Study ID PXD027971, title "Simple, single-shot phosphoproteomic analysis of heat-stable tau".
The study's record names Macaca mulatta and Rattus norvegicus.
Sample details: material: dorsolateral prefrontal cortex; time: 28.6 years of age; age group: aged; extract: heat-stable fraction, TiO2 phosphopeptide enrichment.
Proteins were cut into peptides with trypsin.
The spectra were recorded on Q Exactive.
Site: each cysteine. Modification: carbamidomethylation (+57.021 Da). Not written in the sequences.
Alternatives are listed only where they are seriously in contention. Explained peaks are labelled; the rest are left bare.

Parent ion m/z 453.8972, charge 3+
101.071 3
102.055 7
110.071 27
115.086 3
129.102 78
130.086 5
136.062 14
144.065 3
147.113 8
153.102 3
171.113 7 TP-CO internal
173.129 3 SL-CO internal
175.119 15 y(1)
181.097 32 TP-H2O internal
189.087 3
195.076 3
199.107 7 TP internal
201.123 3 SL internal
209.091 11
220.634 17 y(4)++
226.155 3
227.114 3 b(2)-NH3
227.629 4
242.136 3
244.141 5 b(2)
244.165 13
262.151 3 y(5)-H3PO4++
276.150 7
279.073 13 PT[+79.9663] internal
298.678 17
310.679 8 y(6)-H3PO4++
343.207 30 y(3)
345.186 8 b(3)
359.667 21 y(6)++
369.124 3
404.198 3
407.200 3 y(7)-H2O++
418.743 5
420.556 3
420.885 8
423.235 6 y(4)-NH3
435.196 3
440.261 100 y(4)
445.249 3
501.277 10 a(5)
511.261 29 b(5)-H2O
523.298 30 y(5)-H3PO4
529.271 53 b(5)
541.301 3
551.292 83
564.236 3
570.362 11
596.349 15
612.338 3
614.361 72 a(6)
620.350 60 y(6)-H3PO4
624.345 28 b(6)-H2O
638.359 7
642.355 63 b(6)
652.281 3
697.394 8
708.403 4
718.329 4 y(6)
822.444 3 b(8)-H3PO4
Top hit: SRTPSLPT[+79.9663]PPAR (99%)
Modifications: phosphorylation on T8
Molecular formula: C55H95N18O20P
Calculated mass: 1358.6708 Da
Share of listed intensity explained: 62%
Bond coverage: 7 of 11
Protein: Microtubule-associated protein tau (MAPT, P57786)
Residues: 228-239
Measured neutral mass: 1358.670 Da
Order not fixed by the main ion series: S1-R2, P4-S5, P7-T8, P10-A11